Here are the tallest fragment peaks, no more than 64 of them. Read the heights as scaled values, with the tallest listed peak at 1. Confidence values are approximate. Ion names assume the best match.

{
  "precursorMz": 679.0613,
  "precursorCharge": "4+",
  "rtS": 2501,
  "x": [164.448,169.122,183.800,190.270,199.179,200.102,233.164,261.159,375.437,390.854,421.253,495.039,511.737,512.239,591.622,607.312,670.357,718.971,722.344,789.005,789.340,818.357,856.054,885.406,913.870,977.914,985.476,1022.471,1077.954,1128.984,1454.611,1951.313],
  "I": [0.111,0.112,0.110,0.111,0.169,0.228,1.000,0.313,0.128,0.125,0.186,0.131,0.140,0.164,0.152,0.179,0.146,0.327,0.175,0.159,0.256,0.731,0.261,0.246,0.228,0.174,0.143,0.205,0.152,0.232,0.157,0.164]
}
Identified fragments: internal AQ 200.10, a2 233.16, b2 261.16, y3 421.25, y8 2+ 511.74, y8 2+ isotope 512.24, y5 607.31, y19 3+ 718.97, y6 722.34, y22 3+ 818.36, y23 3+ 856.05, y7 885.41, y16 2+ 913.87, y17 2+ 977.91, y8 1022.47, y19 2+ 1077.95
Candidate sequences:
#1 FLAQVAEKDAGDDEAMHYDADFVR (90%)
Modifications: none
Error: +1.3 ppm
Measured neutral mass: 2712.216 Da
Residues whose order the peaks leave open: A3-V5, A6-E7, D9-M16, A20-D21, F22-R24

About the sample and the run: The digest was prepared with trypsin. Recorded with HCD fragmentation (instrument: Orbitrap Fusion Lumos).